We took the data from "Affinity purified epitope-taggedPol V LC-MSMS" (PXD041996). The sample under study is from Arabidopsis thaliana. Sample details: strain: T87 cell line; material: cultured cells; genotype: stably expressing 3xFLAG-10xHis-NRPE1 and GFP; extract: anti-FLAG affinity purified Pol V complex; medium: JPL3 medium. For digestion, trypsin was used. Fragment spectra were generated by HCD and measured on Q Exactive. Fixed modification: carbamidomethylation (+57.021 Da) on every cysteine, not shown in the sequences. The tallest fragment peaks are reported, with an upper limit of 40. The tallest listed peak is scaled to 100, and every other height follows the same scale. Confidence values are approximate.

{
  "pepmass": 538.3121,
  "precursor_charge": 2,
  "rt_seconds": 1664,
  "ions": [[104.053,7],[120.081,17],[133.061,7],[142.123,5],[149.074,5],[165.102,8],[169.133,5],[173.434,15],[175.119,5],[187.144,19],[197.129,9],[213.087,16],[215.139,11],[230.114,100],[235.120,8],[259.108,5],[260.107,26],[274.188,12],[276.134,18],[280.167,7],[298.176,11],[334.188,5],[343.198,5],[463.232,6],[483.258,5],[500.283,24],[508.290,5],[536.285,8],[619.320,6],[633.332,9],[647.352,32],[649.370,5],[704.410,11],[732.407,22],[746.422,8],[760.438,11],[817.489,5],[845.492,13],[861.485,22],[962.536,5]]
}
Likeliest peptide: LTTIFPEVR [0.99]
Modifications: none | Error: +2.1 ppm | Share of listed intensity explained: 35% | Cleavages seen: 7 of 8 | Observed mass: 1074.610 Da | Cleavage: one end was not made by the enzyme
Matched peaks: 647.35 [y5], 500.28 [y4], 861.49 [y7], 187.14 [a2], 120.08 [Imm-F], 274.19 [y2], 215.14 [b2], 760.44 [y6], 298.18 [b3-H2O], 197.13 [b2-H2O], 962.54 [y8], 175.12 [y1], 483.26 [y4-NH3]